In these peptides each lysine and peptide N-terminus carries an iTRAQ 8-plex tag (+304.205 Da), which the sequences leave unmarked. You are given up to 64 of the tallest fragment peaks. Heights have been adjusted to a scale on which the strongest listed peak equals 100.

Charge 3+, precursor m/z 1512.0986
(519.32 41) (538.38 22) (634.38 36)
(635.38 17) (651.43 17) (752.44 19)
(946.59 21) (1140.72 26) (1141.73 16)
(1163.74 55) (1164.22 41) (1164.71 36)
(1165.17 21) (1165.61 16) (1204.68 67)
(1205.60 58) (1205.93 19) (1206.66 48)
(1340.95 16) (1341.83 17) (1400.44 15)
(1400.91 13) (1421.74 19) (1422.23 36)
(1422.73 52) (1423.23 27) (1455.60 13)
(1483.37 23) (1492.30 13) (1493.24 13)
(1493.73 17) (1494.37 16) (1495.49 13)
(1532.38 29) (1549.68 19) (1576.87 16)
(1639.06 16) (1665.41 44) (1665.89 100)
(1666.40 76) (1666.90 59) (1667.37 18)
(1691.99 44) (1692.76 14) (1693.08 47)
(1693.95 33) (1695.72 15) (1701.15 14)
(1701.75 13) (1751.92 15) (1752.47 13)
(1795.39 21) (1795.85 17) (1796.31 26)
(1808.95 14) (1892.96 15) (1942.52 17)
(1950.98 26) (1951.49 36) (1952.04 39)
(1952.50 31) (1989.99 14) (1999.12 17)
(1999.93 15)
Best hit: VDN[+0.9840]ALQSGN[+0.9840]SQESVTEQDSKDSTYSLSSTLTLSK 45%; alternatively VDNALQSGN[+0.9840]SQ[+0.9840]ESVTEQDSKDSTYSLSSTLTLSK 15%; alternatively VDN[+0.9840]ALQSGNSQ[+0.9840]ESVTEQDSKDSTYSLSSTLTLSK 10%; alternatively VDNALQ[+0.9840]SGN[+0.9840]SQESVTEQDSKDSTYSLSSTLTLSK 5%; alternatively none of these 25%
Measured neutral mass: 4533.274 Da
Annotation, taking the likeliest candidate:
(519.32 41)[b2+] (538.38 22)[y2+] (634.38 36)[b3+]
(635.38 17)[b3+ M+1] (651.43 17)[y3+] (752.44 19)[y4+]
(946.59 21)[b6+] (1140.72 26)[y8+] (1141.73 16)[y8+ M+1]
(1163.74 55)[y16++] (1164.22 41)[unassigned] (1164.71 36)[unassigned]
(1165.17 21)[unassigned] (1165.61 16)[unassigned] (1204.68 67)[unassigned]
(1205.60 58)[unassigned] (1205.93 19)[unassigned] (1206.66 48)[unassigned]
(1340.95 16)[y10+ or y19-H2O++] (1341.83 17)[unassigned] (1400.44 15)[y20++]
(1400.91 13)[unassigned] (1421.74 19)[unassigned] (1422.23 36)[b21++]
(1422.73 52)[unassigned] (1423.23 27)[unassigned] (1455.60 13)[unassigned]
(1483.37 23)[unassigned] (1492.30 13)[unassigned] (1493.24 13)[unassigned]
(1493.73 17)[y22++] (1494.37 16)[unassigned] (1495.49 13)[unassigned]
(1532.38 29)[unassigned] (1549.68 19)[b12+] (1576.87 16)[unassigned]
(1639.06 16)[unassigned] (1665.41 44)[y25++] (1665.89 100)[unassigned]
(1666.40 76)[unassigned] (1666.90 59)[unassigned] (1667.37 18)[unassigned]
(1691.99 44)[y13+] (1692.76 14)[unassigned] (1693.08 47)[unassigned]
(1693.95 33)[unassigned] (1695.72 15)[unassigned] (1701.15 14)[unassigned]
(1701.75 13)[unassigned] (1751.92 15)[unassigned] (1752.47 13)[unassigned]
(1795.39 21)[y28++] (1795.85 17)[unassigned] (1796.31 26)[unassigned]
(1808.95 14)[a15+] (1892.96 15)[unassigned] (1942.52 17)[unassigned]
(1950.98 26)[y31++] (1951.49 36)[unassigned] (1952.04 39)[unassigned]
(1952.50 31)[unassigned] (1989.99 14)[b32-H2O++] (1999.12 17)[b32++]
(1999.93 15)[unassigned]

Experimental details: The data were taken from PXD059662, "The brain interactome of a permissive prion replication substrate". Sample origin: Mus musculus. Recorded for this sample: material: brain; treatment: in vivo formaldehyde crosslinking (transcardiac perfusion); extract: anti-PrP immunoprecipitation eluate (HuM-D18 Fab), tryptic peptides. Protease: trypsin. MS/MS on Orbitrap Fusion, fragmentation by CID. Low-resolution MS/MS; allow 0.5 m/z on fragment masses.